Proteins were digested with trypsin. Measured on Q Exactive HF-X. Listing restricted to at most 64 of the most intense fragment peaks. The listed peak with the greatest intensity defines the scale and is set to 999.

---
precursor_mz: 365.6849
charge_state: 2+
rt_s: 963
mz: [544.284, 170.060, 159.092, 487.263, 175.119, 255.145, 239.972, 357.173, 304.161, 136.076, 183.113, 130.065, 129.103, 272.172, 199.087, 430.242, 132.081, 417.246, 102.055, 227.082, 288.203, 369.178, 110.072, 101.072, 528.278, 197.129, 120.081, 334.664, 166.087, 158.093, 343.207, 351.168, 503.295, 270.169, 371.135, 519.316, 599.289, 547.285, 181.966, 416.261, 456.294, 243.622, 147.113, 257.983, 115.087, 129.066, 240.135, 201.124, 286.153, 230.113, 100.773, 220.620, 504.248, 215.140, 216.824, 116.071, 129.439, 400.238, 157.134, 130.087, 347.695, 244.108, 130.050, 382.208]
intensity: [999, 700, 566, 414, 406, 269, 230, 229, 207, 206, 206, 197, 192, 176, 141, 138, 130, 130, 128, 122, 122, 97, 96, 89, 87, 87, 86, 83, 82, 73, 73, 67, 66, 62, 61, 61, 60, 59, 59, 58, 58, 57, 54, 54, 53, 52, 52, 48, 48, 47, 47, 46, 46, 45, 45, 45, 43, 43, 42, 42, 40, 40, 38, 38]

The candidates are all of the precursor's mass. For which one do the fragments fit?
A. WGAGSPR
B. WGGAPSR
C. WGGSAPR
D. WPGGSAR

Selected: C, WGGSAPR. The b and y ions that match come to 5 for A, 5 for B, 7 for C and 2 for D.

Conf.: confident
Peaks accounted for: y(1)-NH3+ = 158.09 | imm W = 159.09 | y(1)+ = 175.12 | b(2)+ = 244.11 | y(2)-NH3+ = 255.15 | y(2)+ = 272.17 | y(3)+ = 343.21 | precursor-NH3++ = 357.17 | y(4)+ = 430.24 | y(5)+ = 487.26 | y(6)+ = 544.28